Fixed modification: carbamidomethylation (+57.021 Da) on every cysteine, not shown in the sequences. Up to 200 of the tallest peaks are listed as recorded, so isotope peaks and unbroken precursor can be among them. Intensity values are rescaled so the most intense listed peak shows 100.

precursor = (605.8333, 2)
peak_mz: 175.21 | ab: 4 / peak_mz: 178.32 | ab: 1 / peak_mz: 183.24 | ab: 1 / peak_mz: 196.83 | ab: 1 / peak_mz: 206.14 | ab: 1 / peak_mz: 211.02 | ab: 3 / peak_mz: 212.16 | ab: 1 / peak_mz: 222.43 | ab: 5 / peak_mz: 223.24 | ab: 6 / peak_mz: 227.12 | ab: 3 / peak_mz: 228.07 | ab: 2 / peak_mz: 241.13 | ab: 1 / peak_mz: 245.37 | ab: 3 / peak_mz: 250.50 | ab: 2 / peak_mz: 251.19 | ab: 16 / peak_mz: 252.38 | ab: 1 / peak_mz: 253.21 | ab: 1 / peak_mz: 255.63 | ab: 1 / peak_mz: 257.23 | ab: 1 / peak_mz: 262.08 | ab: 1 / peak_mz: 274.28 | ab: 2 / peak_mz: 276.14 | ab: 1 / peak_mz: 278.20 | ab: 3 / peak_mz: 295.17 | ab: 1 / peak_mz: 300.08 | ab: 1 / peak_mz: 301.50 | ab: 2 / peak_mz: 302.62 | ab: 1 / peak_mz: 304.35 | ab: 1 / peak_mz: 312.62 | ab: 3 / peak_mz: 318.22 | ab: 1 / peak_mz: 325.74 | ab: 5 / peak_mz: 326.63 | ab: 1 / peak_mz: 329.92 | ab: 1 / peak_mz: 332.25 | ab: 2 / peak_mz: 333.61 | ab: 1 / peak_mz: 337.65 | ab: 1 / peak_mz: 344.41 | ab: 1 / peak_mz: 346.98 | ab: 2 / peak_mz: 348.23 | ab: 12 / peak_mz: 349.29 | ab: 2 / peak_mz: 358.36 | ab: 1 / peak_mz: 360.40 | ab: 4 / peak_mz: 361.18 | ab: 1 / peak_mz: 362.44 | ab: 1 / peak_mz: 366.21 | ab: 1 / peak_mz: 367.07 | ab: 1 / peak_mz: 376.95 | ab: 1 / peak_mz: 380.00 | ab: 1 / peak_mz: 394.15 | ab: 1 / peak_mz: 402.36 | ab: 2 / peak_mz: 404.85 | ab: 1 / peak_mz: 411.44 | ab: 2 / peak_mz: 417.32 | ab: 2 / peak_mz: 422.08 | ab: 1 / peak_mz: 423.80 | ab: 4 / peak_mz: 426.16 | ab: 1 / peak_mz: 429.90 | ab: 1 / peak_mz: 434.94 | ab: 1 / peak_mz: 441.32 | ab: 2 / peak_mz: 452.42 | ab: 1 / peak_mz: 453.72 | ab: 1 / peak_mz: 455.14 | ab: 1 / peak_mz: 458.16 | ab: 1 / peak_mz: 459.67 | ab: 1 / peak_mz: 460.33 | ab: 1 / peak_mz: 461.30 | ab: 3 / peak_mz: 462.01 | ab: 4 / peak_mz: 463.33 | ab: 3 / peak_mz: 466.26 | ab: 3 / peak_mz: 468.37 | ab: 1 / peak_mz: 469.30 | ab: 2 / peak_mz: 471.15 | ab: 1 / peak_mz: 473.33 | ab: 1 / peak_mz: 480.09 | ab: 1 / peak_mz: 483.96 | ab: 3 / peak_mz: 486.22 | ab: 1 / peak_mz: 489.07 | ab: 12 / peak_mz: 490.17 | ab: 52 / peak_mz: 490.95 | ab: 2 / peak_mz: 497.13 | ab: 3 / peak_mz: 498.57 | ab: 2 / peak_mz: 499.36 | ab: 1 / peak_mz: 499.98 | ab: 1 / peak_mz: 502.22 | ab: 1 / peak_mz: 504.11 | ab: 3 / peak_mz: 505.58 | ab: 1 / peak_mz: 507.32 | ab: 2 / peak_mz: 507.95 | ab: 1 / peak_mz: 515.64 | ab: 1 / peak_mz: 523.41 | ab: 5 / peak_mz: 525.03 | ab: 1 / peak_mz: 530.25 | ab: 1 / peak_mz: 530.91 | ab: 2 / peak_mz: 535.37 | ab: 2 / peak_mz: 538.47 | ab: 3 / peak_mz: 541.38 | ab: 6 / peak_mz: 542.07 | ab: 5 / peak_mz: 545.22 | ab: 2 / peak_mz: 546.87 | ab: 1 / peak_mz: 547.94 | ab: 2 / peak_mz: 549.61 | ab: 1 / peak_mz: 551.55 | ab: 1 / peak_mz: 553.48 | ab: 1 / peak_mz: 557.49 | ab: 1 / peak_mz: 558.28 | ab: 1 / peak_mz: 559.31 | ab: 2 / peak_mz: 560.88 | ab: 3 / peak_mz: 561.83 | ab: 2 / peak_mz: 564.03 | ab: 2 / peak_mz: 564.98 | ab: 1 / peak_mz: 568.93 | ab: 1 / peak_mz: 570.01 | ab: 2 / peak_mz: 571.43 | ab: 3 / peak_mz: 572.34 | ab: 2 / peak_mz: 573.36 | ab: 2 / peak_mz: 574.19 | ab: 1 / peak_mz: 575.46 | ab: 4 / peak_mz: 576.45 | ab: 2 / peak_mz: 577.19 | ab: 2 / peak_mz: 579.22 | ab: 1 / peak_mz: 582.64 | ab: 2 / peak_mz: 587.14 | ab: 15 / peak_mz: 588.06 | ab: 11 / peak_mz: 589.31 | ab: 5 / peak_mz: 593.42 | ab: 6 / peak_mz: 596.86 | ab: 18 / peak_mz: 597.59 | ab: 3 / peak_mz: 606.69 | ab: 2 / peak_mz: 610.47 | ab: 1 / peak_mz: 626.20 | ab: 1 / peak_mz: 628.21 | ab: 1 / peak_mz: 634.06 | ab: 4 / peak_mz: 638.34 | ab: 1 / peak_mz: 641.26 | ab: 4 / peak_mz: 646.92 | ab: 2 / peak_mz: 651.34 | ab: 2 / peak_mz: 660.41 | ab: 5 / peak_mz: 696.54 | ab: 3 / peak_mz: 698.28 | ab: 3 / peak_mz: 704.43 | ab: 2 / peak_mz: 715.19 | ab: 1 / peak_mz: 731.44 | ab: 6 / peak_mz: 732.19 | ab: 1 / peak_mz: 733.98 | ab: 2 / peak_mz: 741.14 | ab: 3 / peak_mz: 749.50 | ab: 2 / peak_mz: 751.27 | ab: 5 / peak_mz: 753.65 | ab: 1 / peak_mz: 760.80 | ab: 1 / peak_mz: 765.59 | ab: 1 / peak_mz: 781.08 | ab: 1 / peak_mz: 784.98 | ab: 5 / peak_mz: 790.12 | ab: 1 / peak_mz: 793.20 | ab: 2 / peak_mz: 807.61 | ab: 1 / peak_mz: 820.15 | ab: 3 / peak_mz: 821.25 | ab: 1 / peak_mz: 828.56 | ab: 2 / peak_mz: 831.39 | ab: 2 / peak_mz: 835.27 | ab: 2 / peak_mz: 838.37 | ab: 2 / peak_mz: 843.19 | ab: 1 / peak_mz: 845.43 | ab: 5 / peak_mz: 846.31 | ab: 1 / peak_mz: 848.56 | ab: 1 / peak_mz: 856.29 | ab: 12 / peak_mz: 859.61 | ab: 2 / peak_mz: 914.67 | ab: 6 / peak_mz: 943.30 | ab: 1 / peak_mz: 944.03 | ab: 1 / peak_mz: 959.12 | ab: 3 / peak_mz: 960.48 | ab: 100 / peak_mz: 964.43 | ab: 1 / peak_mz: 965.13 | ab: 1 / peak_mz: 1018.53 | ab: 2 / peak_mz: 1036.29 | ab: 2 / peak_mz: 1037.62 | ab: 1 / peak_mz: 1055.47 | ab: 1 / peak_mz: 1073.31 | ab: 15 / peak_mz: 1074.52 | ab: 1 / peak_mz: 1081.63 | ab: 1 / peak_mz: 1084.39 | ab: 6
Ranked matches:
* HLDNASISVVR [0.99]
PTMs: none
Molecular formula: C51H87N17O17
Monoisotopic mass: 1209.6466 Da
Precursor error: +4.5 ppm
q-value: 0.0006
Protein's organism: Trichococcus patagoniensis
Explained peaks:
y1	175.21
b2	251.19
b3-H2O	348.23
y5	573.36
y5 isotope	574.19
precursor-H2O^2+	596.86
y6	660.41
y7	731.44
b7	751.27
b8	838.37
y8	845.43
y8 isotope	846.31
y9	960.48

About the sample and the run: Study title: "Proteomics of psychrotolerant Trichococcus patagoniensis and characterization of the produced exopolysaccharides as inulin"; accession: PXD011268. Species of origin: Trichococcus patagoniensis. Sample conditions: strain: DSM 18806T; material: cells; treatment: growth at 30 °C; extract: French press lysate, in-gel tryptic digest; fraction: gel slice c. Cleavage enzyme: trypsin. Which instrument and fragmentation? LTQ Orbitrap and CID. Fragment tolerance: 0.5 m/z.